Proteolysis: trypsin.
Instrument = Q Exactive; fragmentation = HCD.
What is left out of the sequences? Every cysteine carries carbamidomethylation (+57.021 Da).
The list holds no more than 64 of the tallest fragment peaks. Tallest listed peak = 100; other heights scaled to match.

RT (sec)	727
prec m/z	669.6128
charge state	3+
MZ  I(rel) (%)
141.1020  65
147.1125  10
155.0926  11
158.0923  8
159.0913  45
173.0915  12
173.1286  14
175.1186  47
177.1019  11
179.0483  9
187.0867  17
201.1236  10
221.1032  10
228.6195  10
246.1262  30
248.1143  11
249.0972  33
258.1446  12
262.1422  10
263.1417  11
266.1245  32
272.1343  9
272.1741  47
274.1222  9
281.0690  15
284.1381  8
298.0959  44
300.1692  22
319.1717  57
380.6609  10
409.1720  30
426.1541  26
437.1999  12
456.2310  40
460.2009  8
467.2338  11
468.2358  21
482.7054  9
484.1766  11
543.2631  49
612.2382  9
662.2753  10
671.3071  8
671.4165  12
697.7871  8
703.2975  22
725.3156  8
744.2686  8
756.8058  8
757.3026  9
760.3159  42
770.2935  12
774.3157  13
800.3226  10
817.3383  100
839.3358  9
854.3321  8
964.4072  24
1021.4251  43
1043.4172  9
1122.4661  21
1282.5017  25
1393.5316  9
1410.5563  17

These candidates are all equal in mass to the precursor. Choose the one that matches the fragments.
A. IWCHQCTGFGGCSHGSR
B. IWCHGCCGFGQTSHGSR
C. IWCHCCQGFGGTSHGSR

A, peptide IWCHQCTGFGGCSHGSR. The b and y ion matches total 23 for A, 11 for B and 12 for C.

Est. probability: 0.99
Peak labels: 175.12: y1; 319.17: y3; 456.23: y4; 228.62: y4(2+); 543.26: y5; 272.13: y5(2+); 703.30: y6; 760.32: y7; 380.66: y7(2+); 817.34: y8; 409.17: y8(2+); 964.41: y9; 482.71: y9(2+); 1021.43: y10; 1122.47: y11; 1282.50: y12; 1410.56: y13; 774.32: y14(2+); 854.33: y15(2+); 300.17: b2; 460.20: b3; 725.32: b5; 1043.42: b8; 158.09: y1-NH3; 1393.53: y13-NH3; 272.17: a2; 266.12: internal-HQ; 298.10: internal-CH; 426.15: internal-CHQ; 484.18: internal-WCH; 612.24: internal-WCHQ; 159.09: W immonium